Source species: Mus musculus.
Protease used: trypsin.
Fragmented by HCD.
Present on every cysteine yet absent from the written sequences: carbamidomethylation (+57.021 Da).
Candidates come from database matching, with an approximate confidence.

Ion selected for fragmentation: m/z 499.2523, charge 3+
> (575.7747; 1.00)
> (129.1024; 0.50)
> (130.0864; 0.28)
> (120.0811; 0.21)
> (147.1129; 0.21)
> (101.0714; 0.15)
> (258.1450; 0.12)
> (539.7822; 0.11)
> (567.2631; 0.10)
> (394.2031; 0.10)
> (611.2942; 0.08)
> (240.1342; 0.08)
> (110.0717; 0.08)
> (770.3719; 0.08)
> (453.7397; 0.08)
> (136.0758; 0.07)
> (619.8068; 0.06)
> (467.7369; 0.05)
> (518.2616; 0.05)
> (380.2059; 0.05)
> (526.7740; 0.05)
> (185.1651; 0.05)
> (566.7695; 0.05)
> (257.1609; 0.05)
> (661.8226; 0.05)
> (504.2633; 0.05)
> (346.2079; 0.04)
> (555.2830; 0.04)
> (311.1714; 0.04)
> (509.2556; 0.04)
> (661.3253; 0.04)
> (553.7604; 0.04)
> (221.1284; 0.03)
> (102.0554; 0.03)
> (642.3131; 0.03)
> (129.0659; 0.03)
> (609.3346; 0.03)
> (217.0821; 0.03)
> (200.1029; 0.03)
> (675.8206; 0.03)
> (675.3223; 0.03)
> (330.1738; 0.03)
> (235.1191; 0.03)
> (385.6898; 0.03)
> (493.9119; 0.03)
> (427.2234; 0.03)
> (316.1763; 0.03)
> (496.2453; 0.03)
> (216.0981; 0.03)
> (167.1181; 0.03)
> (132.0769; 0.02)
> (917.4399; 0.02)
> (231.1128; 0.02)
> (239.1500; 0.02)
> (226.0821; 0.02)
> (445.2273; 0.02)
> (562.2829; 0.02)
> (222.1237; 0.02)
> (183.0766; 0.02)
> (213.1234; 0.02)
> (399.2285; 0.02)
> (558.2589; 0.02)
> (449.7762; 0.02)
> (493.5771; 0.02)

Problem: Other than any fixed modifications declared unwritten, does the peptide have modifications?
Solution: Negative.

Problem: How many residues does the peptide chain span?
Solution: It has 12 residues.

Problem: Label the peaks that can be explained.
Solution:
m/z 575.77: b(9)(2+)
m/z 129.10: y(1)-H2O
m/z 130.09: y(1)-NH3
m/z 120.08: immonium F
m/z 147.11: y(1)
m/z 101.07: immonium Q
m/z 258.15: y(2)-NH3
m/z 567.26: b(9)-NH3(2+)
m/z 394.20: b(6)(2+)
m/z 611.29: b(10)(2+)
m/z 770.37: b(6)-NH3
m/z 467.74: b(7)(2+)
m/z 518.26: b(8)(2+)
m/z 566.77: b(9)-H2O(2+)
m/z 257.16: y(2)-H2O
m/z 661.82: y(11)-H2O(2+) iso1
m/z 346.21: y(3)
m/z 555.28: b(4)-NH3
m/z 509.26: b(8)-H2O(2+)
m/z 661.33: y(11)-H2O(2+)
m/z 642.31: b(5)-NH3
m/z 217.08: internal TD
m/z 200.10: internal AQ
m/z 675.82: b(11)(2+) iso1
m/z 675.32: b(11)(2+)
m/z 330.17: b(5)(2+)
m/z 385.69: b(6)-NH3(2+)
m/z 493.91: precursor-NH3(3+) iso1
m/z 427.22: b(3)-NH3
m/z 216.10: internal QS
m/z 917.44: b(7)-NH3
m/z 562.28: y(5)
m/z 493.58: precursor-NH3(3+)

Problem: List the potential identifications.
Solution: RRMQSQFTDAQK
Conf.: very high

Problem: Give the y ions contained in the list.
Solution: y1, y3 and y5.

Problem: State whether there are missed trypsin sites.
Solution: 2 (after R1 and R2).

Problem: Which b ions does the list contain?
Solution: b5, b6, b7, b8, b9, b10 and b11.